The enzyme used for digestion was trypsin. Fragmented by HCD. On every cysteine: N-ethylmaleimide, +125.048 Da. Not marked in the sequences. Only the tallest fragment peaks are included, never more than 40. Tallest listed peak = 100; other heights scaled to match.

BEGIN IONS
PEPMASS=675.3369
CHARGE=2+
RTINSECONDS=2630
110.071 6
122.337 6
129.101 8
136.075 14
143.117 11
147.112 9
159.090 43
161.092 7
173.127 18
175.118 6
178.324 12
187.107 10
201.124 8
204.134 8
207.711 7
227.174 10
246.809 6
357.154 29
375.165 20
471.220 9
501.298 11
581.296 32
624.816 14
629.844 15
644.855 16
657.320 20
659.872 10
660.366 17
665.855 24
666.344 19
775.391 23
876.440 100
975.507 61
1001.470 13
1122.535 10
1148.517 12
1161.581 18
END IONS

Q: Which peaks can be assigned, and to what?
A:
- y1-H2O+, 129.10
- y1+, 147.11
- W immonium, 159.09
- a2+, 161.09
- int. VT-CO, 173.13
- int. VT, 201.12
- b3-H2O+, 357.15
- b3+, 375.17
- y9++, 581.30
- y10++, 624.82
- y5+, 660.37
- y6+, 775.39
- y7+, 876.44
- y8+, 975.51
- y9+, 1161.58

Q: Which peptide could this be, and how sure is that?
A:
#1 TSWVTDEEVRK: 99%

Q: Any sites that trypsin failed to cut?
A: 1 missed: after R10.